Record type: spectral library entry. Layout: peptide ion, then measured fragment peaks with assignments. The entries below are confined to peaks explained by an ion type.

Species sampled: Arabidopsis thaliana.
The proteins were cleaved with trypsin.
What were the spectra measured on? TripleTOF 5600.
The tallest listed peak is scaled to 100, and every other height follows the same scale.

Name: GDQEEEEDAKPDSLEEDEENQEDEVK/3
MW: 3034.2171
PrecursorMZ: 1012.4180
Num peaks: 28
246.180 25 y2
301.113 19 b3
375.226 12 y3
430.154 19 b4
445.152 12 int. EEDA
559.193 19 b5
619.291 19 y5
688.234 23 b6
747.343 19 y6
861.396 76 y7
952.902 100 y16^2
985.344 37 b9-H2O
990.429 57 y8
1043.447 19 y18-H2O^2
1052.484 19 y18^2
1109.995 25 y19^2
1119.479 63 y9
1131.436 13 b10
1165.512 19 y20-H2O^2
1217.490 19 y10-NH3
1295.015 19 y22-NH3^2
1303.539 31 y22^2
1359.569 31 y23-NH3^2
1368.082 14 y23^2
1436.076 12 b25-H2O^2
1436.553 12 b25-NH3^2
1543.633 19 b14
2477.025 19 y21
P(correct): 99%